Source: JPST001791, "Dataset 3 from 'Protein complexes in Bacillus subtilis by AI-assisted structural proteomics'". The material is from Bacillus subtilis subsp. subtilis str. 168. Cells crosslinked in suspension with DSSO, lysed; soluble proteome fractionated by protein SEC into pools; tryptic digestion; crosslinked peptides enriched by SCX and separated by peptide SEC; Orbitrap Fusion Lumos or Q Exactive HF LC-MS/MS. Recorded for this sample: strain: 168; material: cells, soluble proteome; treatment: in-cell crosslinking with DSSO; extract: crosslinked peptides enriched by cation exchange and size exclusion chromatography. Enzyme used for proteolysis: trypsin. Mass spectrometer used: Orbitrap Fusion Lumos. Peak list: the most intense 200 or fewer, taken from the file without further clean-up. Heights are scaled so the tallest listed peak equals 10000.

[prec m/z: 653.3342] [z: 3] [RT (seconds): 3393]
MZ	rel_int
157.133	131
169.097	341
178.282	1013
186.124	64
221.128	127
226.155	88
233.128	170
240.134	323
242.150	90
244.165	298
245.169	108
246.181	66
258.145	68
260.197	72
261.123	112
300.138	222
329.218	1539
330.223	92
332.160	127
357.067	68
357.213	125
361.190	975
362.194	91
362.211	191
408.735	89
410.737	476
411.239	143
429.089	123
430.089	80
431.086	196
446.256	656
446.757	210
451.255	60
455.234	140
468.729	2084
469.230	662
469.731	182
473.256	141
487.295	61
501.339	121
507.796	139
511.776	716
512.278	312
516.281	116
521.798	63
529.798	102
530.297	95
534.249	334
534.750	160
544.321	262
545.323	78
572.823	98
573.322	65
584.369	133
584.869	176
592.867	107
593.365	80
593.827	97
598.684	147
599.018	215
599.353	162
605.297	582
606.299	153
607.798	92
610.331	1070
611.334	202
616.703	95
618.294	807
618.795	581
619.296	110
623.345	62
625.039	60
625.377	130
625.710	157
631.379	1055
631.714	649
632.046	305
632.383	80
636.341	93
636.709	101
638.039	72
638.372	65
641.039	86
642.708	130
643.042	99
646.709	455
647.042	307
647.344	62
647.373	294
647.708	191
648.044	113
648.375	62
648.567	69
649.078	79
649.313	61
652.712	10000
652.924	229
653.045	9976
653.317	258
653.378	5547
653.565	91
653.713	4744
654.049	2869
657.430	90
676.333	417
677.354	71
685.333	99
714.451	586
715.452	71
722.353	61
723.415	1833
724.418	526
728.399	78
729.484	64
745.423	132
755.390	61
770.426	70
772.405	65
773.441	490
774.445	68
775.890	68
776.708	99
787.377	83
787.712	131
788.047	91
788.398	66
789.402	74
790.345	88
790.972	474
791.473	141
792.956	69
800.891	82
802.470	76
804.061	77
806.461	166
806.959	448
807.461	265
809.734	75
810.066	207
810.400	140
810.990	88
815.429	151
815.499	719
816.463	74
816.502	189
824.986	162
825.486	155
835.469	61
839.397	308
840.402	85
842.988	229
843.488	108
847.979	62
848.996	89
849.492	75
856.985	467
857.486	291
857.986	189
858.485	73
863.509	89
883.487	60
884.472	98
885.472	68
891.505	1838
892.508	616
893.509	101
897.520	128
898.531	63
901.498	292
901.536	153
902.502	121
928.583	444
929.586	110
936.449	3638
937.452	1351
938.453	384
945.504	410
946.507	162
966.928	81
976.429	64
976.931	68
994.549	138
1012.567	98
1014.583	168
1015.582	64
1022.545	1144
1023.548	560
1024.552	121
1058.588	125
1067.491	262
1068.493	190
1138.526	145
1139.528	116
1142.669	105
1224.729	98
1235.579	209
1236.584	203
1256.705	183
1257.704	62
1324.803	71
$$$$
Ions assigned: {"169.10": "internal PA", "233.13": "internal PY-CO", "242.15": "internal LAG", "258.15": "y2-H2O", "261.12": "internal PY", "300.14": "internal PAM", "332.16": "internal PYA", "362.21": "b7++", "410.74": "b8++", "411.24": "b8++ iso1", "446.26": "b9++", "446.76": "b9++ iso1", "468.73": "y8++", "469.23": "y8++ iso1", "469.73": "y8++ iso2", "511.78": "b10++", "512.28": "b10++ iso1", "534.25": "y9++", "534.75": "y9++ iso1", "605.30": "y5", "606.30": "y5 iso1", "610.33": "b6", "611.33": "b6 iso1", "618.29": "y11++", "618.80": "y11++ iso1", "619.30": "y11++ iso2", "676.33": "y6", "677.35": "b13++", "723.42": "b7", "724.42": "b7 iso1", "839.40": "y7", "840.40": "y7 iso1", "863.51": "a9", "891.51": "b9", "892.51": "b9 iso1", "893.51": "b9 iso2", "936.45": "y8", "937.45": "y8 iso1", "938.45": "y8 iso2", "994.55": "a10", "1022.55": "b10", "1023.55": "b10 iso1", "1024.55": "b10 iso2", "1067.49": "y9", "1068.49": "y9 iso1", "1138.53": "y10", "1139.53": "y10 iso1", "1235.58": "y11", "1236.58": "y11 iso1"}
Hits:
* RLAGPDIPAMPYAPTMEK (prob. 90%)
PTMs: none | Chemical formula: C87H140N22O25S2 | Calculated monoisotopic mass: 1956.9801 Da | Mass error: +0.3 ppm | Matched intensity: 30% | Backbone bonds with an ion: 8 of 17 | From protein: 2-oxoisovalerate dehydrogenase subunit beta (bfmBAB, P37941) | Location: 291-308 | Order taken from the database: R1-D6, P14-K18